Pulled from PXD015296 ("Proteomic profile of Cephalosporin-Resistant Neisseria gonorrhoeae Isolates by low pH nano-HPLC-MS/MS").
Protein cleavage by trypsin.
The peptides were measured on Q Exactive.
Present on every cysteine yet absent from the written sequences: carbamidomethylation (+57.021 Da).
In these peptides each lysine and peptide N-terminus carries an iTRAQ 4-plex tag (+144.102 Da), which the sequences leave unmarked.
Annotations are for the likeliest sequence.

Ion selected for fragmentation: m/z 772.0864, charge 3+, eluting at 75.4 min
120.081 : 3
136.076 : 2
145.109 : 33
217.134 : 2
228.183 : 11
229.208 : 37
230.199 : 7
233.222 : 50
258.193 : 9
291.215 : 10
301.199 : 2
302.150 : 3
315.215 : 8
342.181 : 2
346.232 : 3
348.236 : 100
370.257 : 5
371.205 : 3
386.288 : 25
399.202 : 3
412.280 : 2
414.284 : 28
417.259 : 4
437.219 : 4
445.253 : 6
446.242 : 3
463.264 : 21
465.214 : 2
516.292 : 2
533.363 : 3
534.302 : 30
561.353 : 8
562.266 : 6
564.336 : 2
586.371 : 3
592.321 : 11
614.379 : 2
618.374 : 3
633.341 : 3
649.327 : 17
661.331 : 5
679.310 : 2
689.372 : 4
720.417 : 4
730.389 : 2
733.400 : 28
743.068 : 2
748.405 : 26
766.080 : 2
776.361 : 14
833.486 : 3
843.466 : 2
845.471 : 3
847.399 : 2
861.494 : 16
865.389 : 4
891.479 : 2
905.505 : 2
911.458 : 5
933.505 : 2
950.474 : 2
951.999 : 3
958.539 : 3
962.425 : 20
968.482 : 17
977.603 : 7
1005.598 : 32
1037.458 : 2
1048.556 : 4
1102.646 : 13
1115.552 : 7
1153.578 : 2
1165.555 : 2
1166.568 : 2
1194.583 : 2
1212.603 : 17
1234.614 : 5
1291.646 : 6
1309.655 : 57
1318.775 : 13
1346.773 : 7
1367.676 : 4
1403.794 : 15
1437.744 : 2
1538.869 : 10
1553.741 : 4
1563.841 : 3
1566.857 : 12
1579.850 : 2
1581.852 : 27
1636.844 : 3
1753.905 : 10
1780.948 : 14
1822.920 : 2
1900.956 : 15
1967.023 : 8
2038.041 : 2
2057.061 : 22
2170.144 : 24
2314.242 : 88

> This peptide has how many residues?
It has 18 residues.

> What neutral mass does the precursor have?
Using (m/z − 1.00728) × 3, the mass is 2313.237 Da.

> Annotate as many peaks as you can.
y1 +K: 291.22
y2 +G: 348.24
y3 +N(+0.98): 463.26
y4 +A: 534.30
y5 +D: 649.33
y7 +YV: 911.46
y8 +G: 968.48
y9 +F: 1115.55
y10 +P: 1212.60
y11 +P: 1309.66
y12 +K: 1581.85
y14 +GD: 1753.91
y15 +F: 1900.96
y17 +GV: 2057.06
b1 +I: 258.19
b2 +G: 315.22
b3 +V: 414.28
b4 +F: 561.35
b5 +G: 618.37
b6 +D: 733.40
b7 +K: 1005.60
b8 +P: 1102.65
b10 +PF: 1346.77
b11 +G: 1403.79
b12 +Y: 1566.86
b14 +VD: 1780.95
b16 +AN(+0.98): 1967.02
y3-H2O: 445.25
y4-H2O: 516.29
y6-H2O: 730.39
y8-H2O: 950.47
y10-H2O: 1194.58
y11-H2O: 1291.65
y12-H2O: 1563.84
a1: 230.20
a3: 386.29
a7: 977.60
a10: 1318.78
a12: 1538.87
parent-H2O+++: 766.08
parent: 2314.24
internal PFG: 302.15
internal PPF: 342.18
internal KP: 370.26
internal PPFG: 399.20
internal PFGY: 465.21
internal PPFGY: 562.27
internal FGDK: 592.32
internal KPPF: 614.38
internal PPFGYV: 661.33
internal PFGYVD: 679.31
Imm-F: 120.08
Imm-Y: 136.08
intact tag: 145.11

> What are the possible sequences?
IGVFGDKPPFGYVDAN(+0.98)GK
Reliability: 99%

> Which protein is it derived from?
ABC transporter periplasmic binding protein, amino acid (artJ_2, A0A378W3N2), residues 73 to 90; the same sequence is also encoded elsewhere (other genes: 2).

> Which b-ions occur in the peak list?
b1, b2, b3, b4, b5, b6, b7, b8, b10, b11, b12, b14 and b16.

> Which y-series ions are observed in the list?
y1, y2, y3, y4, y5, y7, y8, y9, y10, y11, y12, y14, y15 and y17.

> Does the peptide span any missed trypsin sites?
Missed cleavages: none.